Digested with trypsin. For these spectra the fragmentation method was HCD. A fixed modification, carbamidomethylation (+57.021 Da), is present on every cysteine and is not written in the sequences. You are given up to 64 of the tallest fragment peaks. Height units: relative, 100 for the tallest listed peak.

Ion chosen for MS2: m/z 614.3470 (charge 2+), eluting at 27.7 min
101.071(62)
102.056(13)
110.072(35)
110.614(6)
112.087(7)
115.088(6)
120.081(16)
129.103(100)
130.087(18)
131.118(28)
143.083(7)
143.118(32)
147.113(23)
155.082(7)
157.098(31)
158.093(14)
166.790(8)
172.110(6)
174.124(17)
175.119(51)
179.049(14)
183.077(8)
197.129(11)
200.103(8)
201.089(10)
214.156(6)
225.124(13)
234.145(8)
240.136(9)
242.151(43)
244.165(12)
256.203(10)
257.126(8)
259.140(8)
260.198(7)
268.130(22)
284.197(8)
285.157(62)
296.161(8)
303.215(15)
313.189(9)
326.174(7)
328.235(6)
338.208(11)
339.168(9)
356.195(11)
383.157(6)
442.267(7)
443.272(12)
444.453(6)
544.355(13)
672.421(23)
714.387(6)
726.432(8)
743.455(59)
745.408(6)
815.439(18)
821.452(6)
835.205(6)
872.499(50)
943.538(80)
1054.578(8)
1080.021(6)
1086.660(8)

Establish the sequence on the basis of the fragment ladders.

The precursor has m/z 614.3470 and charge 2+, which gives a neutral mass of 1226.679 Da.

y ladder, read from the C-terminal end, beginning with water plus a proton (19.018):
y1 147.113: +128.095 = K
y2 303.215: +156.102 = R
y4 544.355: +241.140 = possibly L/I + Q (order not shown)
y5 672.421: +128.066 = Q
y6 743.455: +71.034 = A
y7 872.499: +129.044 = E
y8 943.538: +71.039 = A
Step from the final y ion to the whole peptide (MH+): 284.15 = possibly Q + R (order not shown)

Series: b; read from: N-terminus; start: a proton (1.007):
b(n) 157.098: +156.091 = possibly R, or G + V (order not shown)
b(n) 285.157: +128.059 = Q
b(n) 356.195: +71.038 = A

Together the steps give [156.091]QAEAQ[241.140]RK, with each open stretch written as its mass.

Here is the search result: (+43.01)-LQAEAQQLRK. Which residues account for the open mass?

156.091 Da is (+43.01)-L, whose residues add up to 156.090.
241.140 Da is QL, whose residues add up to 241.143.
The whole peptide comes to 1226.673 Da, against 1226.679 measured.

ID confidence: very high
Peak annotations: 101.07 -> immonium Q; 102.06 -> immonium E; 112.09 -> immonium R-17; 129.10 -> a1; 130.09 -> y1-17; 147.11 -> y1; 157.10 -> b1; 172.11 -> internal-QA-28; 183.08 -> internal-AE-18; 200.10 -> internal-QA; 201.09 -> internal-AE; 214.16 -> internal-QL-28; 242.15 -> internal-QL; 257.13 -> internal-QQ; 268.13 -> b2-17; 285.16 -> b2; 303.22 -> y2; 339.17 -> b3-17; 356.20 -> b3; 544.36 -> y4; 672.42 -> y5; 726.43 -> y6-17; 743.46 -> y6; 872.50 -> y7; 943.54 -> y8; 1054.58 -> y9-17